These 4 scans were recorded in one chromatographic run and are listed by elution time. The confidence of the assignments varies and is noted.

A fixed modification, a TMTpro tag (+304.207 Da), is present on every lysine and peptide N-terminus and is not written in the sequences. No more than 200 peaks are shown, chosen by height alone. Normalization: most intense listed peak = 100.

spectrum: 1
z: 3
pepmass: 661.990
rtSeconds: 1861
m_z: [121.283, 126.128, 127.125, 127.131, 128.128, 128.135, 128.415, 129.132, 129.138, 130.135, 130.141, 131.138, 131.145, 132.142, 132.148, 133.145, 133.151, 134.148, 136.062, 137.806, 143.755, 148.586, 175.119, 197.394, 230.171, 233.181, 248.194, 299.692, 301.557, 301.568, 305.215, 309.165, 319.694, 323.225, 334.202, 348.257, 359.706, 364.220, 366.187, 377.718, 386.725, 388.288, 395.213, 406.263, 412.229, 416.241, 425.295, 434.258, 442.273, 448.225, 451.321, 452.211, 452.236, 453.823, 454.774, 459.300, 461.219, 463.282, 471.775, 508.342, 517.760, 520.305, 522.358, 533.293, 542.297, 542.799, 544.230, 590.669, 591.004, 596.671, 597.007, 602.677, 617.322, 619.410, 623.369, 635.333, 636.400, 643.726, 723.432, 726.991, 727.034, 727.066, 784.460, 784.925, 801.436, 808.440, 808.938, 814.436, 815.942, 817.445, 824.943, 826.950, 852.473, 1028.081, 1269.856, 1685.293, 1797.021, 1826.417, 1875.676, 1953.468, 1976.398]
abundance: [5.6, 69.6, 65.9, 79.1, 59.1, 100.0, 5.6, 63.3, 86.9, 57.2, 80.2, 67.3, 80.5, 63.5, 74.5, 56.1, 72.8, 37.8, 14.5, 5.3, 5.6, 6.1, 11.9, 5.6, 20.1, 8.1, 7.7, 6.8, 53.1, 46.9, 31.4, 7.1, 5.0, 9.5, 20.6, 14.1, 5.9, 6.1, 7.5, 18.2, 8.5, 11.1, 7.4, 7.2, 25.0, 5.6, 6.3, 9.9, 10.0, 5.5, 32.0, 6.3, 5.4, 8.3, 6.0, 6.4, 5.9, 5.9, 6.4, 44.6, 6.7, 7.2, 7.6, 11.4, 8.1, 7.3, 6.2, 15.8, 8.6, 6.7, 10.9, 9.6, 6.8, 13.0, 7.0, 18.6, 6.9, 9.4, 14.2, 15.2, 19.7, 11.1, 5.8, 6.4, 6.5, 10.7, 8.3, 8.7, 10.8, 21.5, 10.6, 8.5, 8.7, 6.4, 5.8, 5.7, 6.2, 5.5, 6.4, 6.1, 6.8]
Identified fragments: y1+ +K (451.321); y2+ +G (508.342); y3+ +Q (636.400); y4+ +S (723.432); y5+ +E (852.473); b1+ +H (442.273); b2++ +R (299.692); b3-H3PO4++ (334.202); b4-H3PO4++ (377.718); b5-H3PO4++ (461.219); b6-H3PO4++ (517.760); tag ion (305.215); reporter (126.128); reporter (127.125); reporter (127.131); reporter (128.128); reporter (128.135); reporter (129.132); reporter (129.138); reporter (130.135); reporter (130.141); reporter (131.138); reporter (131.145); reporter (132.142); reporter (132.148); reporter (133.145); reporter (133.151); reporter (134.148)
Ranking:
1) HRS(ph)SS(ph)LESQGK, probability 90%
2) HRSS(ph)S(ph)LESQGK, probability 5%
Chemical formula: C64[13C]14H134N20[15N]4O31P2
Intensity explained: 64%
Measured neutral mass: 1982.948 Da

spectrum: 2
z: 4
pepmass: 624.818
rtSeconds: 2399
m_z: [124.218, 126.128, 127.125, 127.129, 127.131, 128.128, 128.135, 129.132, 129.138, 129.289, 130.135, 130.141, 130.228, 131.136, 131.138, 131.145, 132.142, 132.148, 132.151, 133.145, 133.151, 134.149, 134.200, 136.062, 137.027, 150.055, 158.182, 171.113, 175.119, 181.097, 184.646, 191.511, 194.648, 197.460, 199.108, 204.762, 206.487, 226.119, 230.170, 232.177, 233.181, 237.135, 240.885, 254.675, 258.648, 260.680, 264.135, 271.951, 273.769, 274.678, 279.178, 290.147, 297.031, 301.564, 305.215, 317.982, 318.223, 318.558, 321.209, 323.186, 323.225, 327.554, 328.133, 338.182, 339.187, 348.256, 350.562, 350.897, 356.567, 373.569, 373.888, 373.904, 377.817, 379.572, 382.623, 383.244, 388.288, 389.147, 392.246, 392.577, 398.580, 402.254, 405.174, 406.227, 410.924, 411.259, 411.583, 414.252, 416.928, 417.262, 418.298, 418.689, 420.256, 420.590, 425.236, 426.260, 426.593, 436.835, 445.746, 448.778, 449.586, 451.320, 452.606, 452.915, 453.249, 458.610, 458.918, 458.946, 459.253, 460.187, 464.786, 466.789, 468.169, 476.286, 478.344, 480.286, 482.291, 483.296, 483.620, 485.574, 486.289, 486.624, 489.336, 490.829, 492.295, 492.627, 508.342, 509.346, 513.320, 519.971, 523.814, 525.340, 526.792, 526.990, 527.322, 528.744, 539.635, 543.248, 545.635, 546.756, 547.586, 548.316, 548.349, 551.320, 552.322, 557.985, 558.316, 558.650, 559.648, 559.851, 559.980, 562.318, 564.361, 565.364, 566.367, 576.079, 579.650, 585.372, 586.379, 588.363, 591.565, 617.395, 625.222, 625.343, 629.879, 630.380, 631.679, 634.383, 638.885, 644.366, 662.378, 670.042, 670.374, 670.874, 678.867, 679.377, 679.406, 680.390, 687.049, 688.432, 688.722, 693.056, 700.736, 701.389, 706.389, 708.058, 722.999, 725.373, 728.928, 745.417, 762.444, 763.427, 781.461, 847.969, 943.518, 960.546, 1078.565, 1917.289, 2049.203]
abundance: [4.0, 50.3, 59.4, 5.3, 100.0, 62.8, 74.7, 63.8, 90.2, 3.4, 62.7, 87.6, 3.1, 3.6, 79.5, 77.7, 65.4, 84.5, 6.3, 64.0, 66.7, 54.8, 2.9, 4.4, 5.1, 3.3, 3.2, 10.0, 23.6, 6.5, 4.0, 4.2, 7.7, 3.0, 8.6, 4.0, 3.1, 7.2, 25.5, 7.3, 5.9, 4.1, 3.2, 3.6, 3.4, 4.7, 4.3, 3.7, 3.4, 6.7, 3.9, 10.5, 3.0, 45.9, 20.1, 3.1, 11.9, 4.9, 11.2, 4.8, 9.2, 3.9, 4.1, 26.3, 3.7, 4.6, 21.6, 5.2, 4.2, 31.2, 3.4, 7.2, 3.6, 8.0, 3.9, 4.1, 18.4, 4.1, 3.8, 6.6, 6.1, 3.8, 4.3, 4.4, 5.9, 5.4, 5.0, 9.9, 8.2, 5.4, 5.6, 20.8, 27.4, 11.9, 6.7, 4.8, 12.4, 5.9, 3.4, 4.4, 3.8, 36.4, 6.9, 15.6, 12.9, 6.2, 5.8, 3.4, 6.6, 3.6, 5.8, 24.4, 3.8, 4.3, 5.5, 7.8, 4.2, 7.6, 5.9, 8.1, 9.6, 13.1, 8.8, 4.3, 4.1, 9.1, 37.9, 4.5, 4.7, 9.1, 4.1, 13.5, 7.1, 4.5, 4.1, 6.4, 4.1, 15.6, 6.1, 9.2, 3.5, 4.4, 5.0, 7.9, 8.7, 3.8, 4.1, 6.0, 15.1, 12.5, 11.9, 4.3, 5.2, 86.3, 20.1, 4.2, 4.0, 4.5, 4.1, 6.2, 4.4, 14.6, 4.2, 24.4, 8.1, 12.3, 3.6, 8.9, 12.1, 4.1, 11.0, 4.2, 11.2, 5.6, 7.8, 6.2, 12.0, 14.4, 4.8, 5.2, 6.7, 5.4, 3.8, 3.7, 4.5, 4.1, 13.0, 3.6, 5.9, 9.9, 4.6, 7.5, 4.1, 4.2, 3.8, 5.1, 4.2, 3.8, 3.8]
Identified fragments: y1+ +K (451.320); y2+ +G (508.342); y2++ (254.675); y3+ +G (565.364); y4+ +N (679.406); b1+ +S (392.246); b2+ +R (548.349); b2++ (274.678); b3++ +K (490.829); b3+++ (327.554); y4-NH3+ (662.378); y5-CH4SO+ (762.444); y7-CH4SO+ (960.546); b4-H3PO4++ (525.340); tag ion (305.215); reporter (126.128); reporter (127.125); reporter (127.129); reporter (127.131); reporter (128.128); reporter (128.135); reporter (129.132); reporter (129.138); reporter (130.135); reporter (130.141); reporter (131.136); reporter (131.138); reporter (131.145); reporter (132.142); reporter (132.148); reporter (132.151); reporter (133.145); reporter (133.151); reporter (134.149); y2+ isotope (509.346); y3+ isotope (566.367)
Ranking:
1) SRKS(ph)SGT(ph)PTM(ox)NGGK, probability 55%
2) SRKS(ph)S(ph)GTPTM(ox)NGGK, probability 15%
3) SRKSS(ph)GT(ph)PTM(ox)NGGK, probability 5%
4) SRKS(ph)SGTPT(ph)M(ox)NGGK, probability 5%
Measured neutral mass: 2495.243 Da

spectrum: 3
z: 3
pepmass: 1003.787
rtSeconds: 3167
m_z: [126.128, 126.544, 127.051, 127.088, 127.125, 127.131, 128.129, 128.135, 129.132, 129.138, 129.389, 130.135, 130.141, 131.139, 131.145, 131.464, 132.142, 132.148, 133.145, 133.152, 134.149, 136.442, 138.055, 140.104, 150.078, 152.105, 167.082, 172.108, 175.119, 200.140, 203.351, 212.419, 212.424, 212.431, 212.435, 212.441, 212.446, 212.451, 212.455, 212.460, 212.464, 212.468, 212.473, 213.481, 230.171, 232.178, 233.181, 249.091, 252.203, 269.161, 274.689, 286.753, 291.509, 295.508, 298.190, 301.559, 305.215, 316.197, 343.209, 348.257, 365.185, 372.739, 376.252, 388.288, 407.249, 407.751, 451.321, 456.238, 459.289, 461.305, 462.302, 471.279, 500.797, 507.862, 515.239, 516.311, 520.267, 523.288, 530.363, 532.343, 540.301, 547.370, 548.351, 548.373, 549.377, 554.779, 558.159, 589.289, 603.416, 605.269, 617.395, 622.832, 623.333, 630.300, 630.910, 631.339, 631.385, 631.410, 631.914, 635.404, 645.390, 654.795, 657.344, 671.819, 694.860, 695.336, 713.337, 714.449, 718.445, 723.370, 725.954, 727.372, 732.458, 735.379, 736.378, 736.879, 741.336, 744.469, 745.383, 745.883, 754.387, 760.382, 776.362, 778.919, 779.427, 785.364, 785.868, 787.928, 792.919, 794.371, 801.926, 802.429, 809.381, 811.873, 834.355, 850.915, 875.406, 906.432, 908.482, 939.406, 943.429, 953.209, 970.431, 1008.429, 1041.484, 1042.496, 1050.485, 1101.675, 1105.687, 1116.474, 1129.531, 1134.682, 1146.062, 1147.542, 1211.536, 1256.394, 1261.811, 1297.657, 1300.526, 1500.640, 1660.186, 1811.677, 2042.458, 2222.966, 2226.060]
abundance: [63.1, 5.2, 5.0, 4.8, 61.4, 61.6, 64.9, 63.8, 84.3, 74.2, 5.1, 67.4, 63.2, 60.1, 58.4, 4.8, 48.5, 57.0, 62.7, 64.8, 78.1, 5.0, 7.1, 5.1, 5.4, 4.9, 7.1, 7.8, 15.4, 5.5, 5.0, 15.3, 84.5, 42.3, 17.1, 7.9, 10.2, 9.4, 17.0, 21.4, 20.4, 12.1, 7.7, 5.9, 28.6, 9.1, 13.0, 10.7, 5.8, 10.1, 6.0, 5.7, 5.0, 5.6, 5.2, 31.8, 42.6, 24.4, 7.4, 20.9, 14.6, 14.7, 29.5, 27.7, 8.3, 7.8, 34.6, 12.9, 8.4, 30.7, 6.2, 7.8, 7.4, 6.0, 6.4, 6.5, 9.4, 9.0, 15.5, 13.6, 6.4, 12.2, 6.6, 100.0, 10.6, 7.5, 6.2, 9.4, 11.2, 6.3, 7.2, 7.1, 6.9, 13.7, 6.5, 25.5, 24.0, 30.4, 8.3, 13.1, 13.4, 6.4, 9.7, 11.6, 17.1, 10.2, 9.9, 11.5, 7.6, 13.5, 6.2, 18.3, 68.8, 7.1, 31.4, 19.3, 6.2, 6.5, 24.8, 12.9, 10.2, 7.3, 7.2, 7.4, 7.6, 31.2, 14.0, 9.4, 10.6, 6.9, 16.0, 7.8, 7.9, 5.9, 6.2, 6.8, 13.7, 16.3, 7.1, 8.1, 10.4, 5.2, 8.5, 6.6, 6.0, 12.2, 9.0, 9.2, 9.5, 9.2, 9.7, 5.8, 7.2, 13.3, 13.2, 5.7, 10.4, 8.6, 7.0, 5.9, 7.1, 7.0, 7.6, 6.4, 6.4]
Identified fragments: y1+ +K (451.321); y2+ +P (548.373); y2++ (274.689); y3+ +S (635.404); y4+ +P (732.458); y6+ +PK (1261.811); y6++ (631.410); b1+ +A (376.252); b2+ +M(ox) (523.288); b4+ +GD (695.336); b6+ +ED (939.406); y2-H2O+ (530.363); y3-H2O+ (617.395); y4-H2O+ (714.449); b2-CH4SO+ (459.289); b3-CH4SO+ (516.311); b4-CH4SO+ (631.339); b5-CH4SO+ (760.382); b6-CH4SO+ (875.406); b7-H2O+ (1008.429); a1+ (348.257); tag ion (305.215); reporter (126.128); reporter (127.125); reporter (127.131); reporter (128.129); reporter (128.135); reporter (129.132); reporter (129.138); reporter (130.135); reporter (130.141); reporter (131.139); reporter (131.145); reporter (132.142); reporter (132.148); reporter (133.145); reporter (133.152); reporter (134.149); y2+ isotope (549.377); y6++ isotope (631.914)
Ranking:
1) AM(ox)GDEDSGDS(ph)DTS(ph)PKPSPK, probability 25%
2) AM(ox)GDEDS(ph)GDS(ph)DTSPKPSPK, probability 20%
3) AM(ox)GDEDS(ph)GDSDTS(ph)PKPSPK, probability 20%
4) AM(ox)GDEDSGDSDT(ph)S(ph)PKPSPK, probability 15%
Measured neutral mass: 3008.339 Da

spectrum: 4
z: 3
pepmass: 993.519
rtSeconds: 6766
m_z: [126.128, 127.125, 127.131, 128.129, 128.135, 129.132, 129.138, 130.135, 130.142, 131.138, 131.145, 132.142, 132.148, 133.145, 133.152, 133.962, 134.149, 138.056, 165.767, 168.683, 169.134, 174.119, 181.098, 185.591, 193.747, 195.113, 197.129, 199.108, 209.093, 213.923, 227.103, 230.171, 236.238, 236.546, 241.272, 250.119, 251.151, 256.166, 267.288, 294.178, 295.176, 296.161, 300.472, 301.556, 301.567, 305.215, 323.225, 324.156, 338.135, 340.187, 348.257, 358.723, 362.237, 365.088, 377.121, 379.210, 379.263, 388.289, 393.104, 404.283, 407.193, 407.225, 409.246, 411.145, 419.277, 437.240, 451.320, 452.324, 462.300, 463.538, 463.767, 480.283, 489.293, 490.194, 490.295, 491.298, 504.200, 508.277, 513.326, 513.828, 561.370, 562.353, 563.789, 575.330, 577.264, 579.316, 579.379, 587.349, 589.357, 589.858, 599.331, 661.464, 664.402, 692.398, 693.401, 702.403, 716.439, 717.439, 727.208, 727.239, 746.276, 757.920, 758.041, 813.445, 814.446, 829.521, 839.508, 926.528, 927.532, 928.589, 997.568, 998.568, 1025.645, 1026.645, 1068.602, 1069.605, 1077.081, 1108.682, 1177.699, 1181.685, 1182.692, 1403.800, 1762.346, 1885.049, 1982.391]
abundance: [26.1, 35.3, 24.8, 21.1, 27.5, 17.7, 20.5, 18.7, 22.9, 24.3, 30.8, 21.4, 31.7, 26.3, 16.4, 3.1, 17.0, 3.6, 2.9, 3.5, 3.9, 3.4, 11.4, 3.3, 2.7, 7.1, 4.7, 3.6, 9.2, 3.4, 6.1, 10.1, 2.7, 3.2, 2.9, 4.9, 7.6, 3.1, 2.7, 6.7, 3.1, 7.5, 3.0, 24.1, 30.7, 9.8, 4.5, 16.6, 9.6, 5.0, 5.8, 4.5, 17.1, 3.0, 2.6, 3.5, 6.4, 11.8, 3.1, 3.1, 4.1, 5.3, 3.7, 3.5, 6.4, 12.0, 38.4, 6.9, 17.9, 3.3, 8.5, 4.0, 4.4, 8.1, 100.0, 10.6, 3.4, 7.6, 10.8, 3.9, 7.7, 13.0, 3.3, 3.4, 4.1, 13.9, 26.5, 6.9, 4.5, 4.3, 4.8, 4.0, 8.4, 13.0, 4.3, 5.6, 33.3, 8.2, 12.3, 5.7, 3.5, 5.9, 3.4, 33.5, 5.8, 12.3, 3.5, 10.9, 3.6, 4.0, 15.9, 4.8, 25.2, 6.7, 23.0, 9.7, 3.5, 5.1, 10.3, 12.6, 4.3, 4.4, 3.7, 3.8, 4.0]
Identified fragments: y1+ +K (451.320); y2+ +Q (579.379); y3+ +H (716.439); y3++ (358.723); y4+ +L (829.521); y5+ +V (928.589); y6+ +P (1025.645); y6++ (513.326); b1+ +G (362.237); b2+ +Q (490.295); b3+ +P (587.349); b5+ +PE (813.445); b6+ +L (926.528); b7+ +A (997.568); b8+ +A (1068.602); b9+ +L (1181.685); y2-H2O+ (561.370); y2-NH3+ (562.353); y7-H3PO4+ (1108.682); a2+ (462.300); int. PV-CO (169.134); int. PT-H2O (181.098); int. PP (195.113); int. PV (197.129); int. PT (199.108); int. PE-H2O (209.093); int. PE (227.103); int. LH (251.151); int. LAA (256.166); int. PTP (296.161); int. PPE (324.156); int. PEL (340.187); int. LHQ (379.210); int. LPTP (409.246); int. PPEL (437.240); int. PPELA (508.277); int. PVLHQ (575.330); int. PPELAA (579.316); tag ion (305.215); reporter (126.128); reporter (127.125); reporter (127.131); reporter (128.129); reporter (128.135); reporter (129.132); reporter (129.138); reporter (130.135); reporter (130.142); reporter (131.138); reporter (131.145); reporter (132.142); reporter (132.148); reporter (133.145); reporter (133.152); reporter (134.149); y1+ isotope (452.324); b2+ isotope (491.298); y6++ isotope (513.828); y3+ isotope (717.439); b5+ isotope (814.446); b6+ isotope (927.532); b7+ isotope (998.568); y6+ isotope (1026.645); b8+ isotope (1069.605); b9+ isotope (1182.692)
Ranking:
1) GQPPELAALPTPES(ph)T(ph)PVLHQK, probability 50%
2) GQPPELAALPT(ph)PEST(ph)PVLHQK, probability 40%
Measured neutral mass: 2977.535 Da

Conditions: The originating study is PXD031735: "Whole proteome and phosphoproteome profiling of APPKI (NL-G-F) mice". The specimen is from Mus musculus. Brain proteome and phosphoproteome of APP knock-in (NL-G-F) mice were profiled with TMT labelling and compared with wild type controls to understand molecular changes in amyloid pathology. Sample details: material: brain. Protein digestion was performed with trypsin. Instrument: Q Exactive HF; fragmentation: HCD.